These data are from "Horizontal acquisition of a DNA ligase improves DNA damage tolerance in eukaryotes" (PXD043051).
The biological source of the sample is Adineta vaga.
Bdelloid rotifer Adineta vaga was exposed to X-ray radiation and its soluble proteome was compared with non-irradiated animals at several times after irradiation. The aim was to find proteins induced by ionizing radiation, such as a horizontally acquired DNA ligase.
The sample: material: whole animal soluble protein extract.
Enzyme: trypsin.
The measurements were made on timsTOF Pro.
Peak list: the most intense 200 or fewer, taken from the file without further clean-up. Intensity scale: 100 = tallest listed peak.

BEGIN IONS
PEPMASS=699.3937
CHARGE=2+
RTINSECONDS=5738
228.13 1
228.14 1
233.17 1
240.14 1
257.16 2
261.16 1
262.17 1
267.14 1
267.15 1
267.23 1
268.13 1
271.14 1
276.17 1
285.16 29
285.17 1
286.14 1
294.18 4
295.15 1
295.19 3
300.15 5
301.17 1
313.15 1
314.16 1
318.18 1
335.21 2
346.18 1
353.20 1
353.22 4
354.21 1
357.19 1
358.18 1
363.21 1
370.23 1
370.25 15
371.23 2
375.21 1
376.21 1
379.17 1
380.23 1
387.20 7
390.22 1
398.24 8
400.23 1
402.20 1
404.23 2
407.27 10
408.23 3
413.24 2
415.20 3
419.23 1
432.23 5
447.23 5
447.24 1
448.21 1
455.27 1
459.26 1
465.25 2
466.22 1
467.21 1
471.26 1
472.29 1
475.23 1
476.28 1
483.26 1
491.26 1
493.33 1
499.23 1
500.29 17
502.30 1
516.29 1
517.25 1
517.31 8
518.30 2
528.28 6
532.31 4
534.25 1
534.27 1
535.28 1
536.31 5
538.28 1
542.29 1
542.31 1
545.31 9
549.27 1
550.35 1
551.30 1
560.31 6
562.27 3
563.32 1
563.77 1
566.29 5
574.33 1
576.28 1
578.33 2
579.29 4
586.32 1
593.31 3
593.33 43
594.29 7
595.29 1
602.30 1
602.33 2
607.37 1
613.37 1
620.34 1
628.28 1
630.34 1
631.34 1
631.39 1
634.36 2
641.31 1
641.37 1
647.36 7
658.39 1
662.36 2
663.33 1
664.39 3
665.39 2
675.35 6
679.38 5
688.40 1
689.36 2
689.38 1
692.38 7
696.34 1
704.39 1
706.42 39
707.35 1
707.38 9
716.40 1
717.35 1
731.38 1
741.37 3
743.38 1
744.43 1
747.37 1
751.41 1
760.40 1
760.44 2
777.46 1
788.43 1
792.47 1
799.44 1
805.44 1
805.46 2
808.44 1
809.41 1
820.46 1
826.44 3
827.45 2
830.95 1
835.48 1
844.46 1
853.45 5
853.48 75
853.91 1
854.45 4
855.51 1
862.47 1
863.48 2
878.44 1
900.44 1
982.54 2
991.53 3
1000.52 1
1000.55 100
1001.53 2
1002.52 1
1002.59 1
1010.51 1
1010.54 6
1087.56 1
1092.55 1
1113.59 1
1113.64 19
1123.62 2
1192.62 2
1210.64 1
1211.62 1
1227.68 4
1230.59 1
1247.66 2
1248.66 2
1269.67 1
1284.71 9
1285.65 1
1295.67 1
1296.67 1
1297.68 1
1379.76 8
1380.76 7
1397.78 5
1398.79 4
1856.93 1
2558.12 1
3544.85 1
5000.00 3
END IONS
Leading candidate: LGNIFFIGELFK (0.99)
Precursor mass error: -1.9 ppm
Matched intensity: 65%
Backbone bonds with an ion: 10 of 11
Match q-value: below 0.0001
Observed mass: 1396.773 Da
Fragment annotation:
233.17,internal-IF-CO
257.16,a3+
261.16,internal-IF
267.15,b3-H2O+
268.13,b3-NH3+
285.16,b3+
294.18,y2+
295.15,internal-FF
300.15,internal-IGE
318.18,internal-FIG
370.25,a4+
380.23,b4-H2O+
398.24,b4+
407.27,y3+
408.23,internal-IFF
413.24,internal-IGEL
432.23,internal-GNIF
447.23,internal-FIGE
465.25,internal-FFIG
517.31,a5+
518.30,y4-H2O+
528.28,b5-NH3+
536.31,y4+
545.31,b5+
593.33,y5+
664.39,a6+
665.39,a6+ 13C
675.35,b6-NH3+
688.40,y6-H2O+
692.38,b6+
706.42,y6+
777.46,a7+
788.43,b7-NH3+
805.46,b7+
835.48,y7-H2O+
853.48,y7+
982.54,y8-H2O+
991.53,b9+
1000.55,y8+
1113.64,y9+
1210.64,y10-NH3+
1227.68,y10+
1284.71,y11+
1397.78,parent+
1398.79,parent+ 13C